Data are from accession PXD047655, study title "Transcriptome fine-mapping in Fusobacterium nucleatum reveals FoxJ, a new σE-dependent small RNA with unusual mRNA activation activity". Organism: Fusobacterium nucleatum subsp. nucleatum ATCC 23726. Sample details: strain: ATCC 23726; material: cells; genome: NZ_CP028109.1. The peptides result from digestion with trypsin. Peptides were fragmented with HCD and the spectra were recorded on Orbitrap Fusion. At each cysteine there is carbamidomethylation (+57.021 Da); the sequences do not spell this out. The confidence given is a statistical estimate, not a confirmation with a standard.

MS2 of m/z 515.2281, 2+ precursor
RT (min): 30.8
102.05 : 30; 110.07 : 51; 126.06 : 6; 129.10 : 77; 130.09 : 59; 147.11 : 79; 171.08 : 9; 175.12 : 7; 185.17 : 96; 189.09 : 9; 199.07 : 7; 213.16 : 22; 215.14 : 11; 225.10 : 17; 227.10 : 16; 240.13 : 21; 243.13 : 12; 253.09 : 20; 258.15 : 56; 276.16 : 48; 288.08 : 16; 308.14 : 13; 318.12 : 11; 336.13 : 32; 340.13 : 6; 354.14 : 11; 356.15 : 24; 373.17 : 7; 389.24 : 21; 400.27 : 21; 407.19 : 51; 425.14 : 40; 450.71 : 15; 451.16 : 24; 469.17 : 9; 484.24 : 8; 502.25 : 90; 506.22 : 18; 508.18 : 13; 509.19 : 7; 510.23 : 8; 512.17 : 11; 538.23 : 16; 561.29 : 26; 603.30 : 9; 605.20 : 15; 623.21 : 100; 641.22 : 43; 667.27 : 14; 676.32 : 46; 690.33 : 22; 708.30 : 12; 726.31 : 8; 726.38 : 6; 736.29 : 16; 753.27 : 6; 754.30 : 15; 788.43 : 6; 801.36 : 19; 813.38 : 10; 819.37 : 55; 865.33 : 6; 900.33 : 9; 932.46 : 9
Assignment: ESHDGDIEK, 0.99
Molecular formula: C41H64N12O19; Source protein: Elongation factor Ts (tsf, Q8R600); Organism: Fusobacterium nucleatum; Precursor neutral mass: 1028.442 Da; Cleavage: one end was not made by the enzyme
Marked peaks: 102.05 -> a1, 110.07 -> imm(H), 129.10 -> y1-H2O, 130.09 -> y1-NH3, 147.11 -> y1, 189.09 -> a2, 199.07 -> b2-H2O, 215.14 -> IE-CO internal, 225.10 -> SH internal, 243.13 -> IE internal, 253.09 -> HD internal, 258.15 -> y2-H2O, 276.16 -> y2, 288.08 -> DGD internal, 336.13 -> b3-H2O, 340.13 -> SHD internal, 354.14 -> b3, 389.24 -> y3, 407.19 -> y7^2+, 425.14 -> HDGD internal, 450.71 -> y8^2+, 451.16 -> b4-H2O, 469.17 -> b4, 506.22 -> parent-H2O^2+, 508.18 -> b5-H2O, 561.29 -> y5, 623.21 -> b6-H2O, 641.22 -> b6, 676.32 -> y6, 726.31 -> a7, 736.29 -> b7-H2O, 754.30 -> b7, 813.38 -> y7, 865.33 -> b8-H2O